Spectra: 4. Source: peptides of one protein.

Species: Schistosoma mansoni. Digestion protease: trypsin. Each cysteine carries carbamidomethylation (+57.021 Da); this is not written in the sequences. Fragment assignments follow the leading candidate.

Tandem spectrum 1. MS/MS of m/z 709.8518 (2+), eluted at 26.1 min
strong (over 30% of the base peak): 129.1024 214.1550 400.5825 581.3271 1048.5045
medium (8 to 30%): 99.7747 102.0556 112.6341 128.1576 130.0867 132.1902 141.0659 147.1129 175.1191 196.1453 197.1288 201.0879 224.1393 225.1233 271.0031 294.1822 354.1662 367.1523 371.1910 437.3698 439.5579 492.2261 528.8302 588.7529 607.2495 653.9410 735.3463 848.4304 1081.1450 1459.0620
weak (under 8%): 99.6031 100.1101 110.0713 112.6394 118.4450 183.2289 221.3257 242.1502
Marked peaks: 147.1129 y1 | 492.2261 y4 | 607.2495 y5 | 735.3463 y6 | 848.4304 y7 | 1048.5045 y9 | 242.1502 b2 | 371.1910 b3 | 129.1024 y1-18 | 130.0867 y1-17 | 224.1393 b2-18 | 225.1233 b2-17 | 354.1662 b3-17 | 214.1550 a2 | 102.0556 Imm-E
Sequences that fit:
1. QLEAELKDCNAK	99%

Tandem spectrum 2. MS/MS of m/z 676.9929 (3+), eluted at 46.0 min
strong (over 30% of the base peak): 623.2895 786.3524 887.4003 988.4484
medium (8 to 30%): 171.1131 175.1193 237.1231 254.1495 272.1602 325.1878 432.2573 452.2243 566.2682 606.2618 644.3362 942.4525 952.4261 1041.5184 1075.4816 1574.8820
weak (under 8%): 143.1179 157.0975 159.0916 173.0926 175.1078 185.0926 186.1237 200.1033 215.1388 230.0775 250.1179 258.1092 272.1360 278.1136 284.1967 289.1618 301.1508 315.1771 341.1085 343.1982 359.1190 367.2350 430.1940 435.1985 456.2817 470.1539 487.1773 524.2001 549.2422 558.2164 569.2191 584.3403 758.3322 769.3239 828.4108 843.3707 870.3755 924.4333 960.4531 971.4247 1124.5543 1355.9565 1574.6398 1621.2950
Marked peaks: 175.1193 y1 | 289.1618 y2 | 452.2243 y3 | 566.2682 y4 | 623.2895 y5 | 786.3524 y6 | 887.4003 y7 | 988.4484 y8 | 171.1131 b2 | 284.1967 b3 | 456.2817 b5 | 584.3403 b6 | 828.4108 b8 | 942.4525 b9 | 1041.5184 b10 | 272.1360 y2-17 | 435.1985 y3-17 | 549.2422 y4-17 | 606.2618 y5-17 | 769.3239 y6-17 | 870.3755 y7-17 | 971.4247 y8-17 | 367.2350 b4-18 | 924.4333 b9-18 | 1124.5543 b11-18 | 143.1179 a2 | 173.0926 internal TA | 200.1033 internal AQ | 215.1388 internal LT | 230.0775 internal DN | 250.1179 internal NY-28 | 254.1495 internal GLT-18 | 258.1092 internal QE | 272.1602 internal GLT | 278.1136 internal NY | 301.1508 internal TAQ | 341.1085 internal EDN-18 | 343.1982 internal GLTA | 359.1190 internal EDN | 430.1940 internal TAQE | 487.1773 internal QEDN
Sequences that fit:
1. IGLTAQEDNVTTYGNYNR	99%

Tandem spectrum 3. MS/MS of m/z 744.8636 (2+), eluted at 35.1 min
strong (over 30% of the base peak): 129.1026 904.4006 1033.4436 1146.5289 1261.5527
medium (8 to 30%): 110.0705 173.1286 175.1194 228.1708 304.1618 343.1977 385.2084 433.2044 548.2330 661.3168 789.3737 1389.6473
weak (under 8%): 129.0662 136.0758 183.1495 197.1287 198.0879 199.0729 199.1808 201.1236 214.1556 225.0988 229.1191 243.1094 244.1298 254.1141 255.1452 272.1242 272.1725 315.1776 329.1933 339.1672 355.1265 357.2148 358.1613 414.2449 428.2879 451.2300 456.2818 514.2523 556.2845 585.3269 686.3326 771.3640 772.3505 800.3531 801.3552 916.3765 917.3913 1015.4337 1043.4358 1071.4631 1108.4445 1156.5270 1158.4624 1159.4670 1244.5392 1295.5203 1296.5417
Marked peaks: 175.1194 y1 | 304.1618 y2 | 433.2044 y3 | 548.2330 y4 | 661.3168 y5 | 789.3737 y6 | 904.4006 y7 | 1033.4436 y8 | 1146.5289 y9 | 1261.5527 y10 | 1389.6473 y11 | 228.1708 b2 | 343.1977 b3 | 456.2818 b4 | 585.3269 b5 | 771.3640 y6-18 | 772.3505 y6-17 | 1015.4337 y8-18 | 1244.5392 y10-17 | 428.2879 a4 | 201.1236 internal DL-28 | 229.1191 internal DL | 244.1298 internal KD | 357.2148 internal KDL | 358.1613 internal DLE
Sequences that fit:
1. VKDLEDQLDEER	99%

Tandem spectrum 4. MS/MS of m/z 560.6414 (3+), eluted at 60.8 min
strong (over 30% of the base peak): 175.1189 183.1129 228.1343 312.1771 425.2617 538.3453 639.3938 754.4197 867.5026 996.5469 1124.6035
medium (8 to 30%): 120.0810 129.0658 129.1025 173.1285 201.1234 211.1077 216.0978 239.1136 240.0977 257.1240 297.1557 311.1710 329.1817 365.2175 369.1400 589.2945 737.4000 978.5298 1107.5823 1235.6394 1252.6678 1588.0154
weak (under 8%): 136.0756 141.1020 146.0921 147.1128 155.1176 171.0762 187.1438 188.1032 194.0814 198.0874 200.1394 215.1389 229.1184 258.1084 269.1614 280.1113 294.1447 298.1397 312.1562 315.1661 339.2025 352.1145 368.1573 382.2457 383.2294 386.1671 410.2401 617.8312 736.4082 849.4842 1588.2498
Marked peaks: 175.1189 y1 | 312.1771 y2 | 425.2617 y3 | 538.3453 y4 | 639.3938 y5 | 754.4197 y6 | 867.5026 y7 | 996.5469 y8 | 1124.6035 y9 | 1252.6678 y10 | 228.1343 b2 | 329.1817 b3 | 736.4082 y6-18 | 737.4000 y6-17 | 978.5298 y8-18 | 1107.5823 y9-17 | 1235.6394 y10-17 | 617.8312 y10-18^2 | 211.1077 b2-17 | 311.1710 b3-18 | 312.1562 b3-17 | 410.2401 b4-18 | 200.1394 a2 | 173.1285 internal TV-28 | 183.1129 internal TV-18 | 187.1438 internal TL-28 | 188.1032 internal NT-28 | 198.0874 internal NT-18 | 201.1234 internal TV | 215.1389 internal TL | 216.0978 internal NT | 229.1184 internal LD | 240.0977 internal QE-18 | 257.1240 internal QQ | 258.1084 internal QE | 297.1557 internal NTV-18 | 315.1661 internal NTV | 368.1573 internal QQE-18 | 386.1671 internal QQE
Sequences that fit:
1. LNTVQQELDTLIHR	99%

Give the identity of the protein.
Paramyosin (A0A3Q0KEE5).

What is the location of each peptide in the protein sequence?
VKDLEDQLDEER (34-45), LNTVQQELDTLIHR (252-265), QLEAELKDCNAK (705-716), IGLTAQEDNVTTYGNYNR (840-857).

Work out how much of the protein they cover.
6%, that is 56 of 932 residues.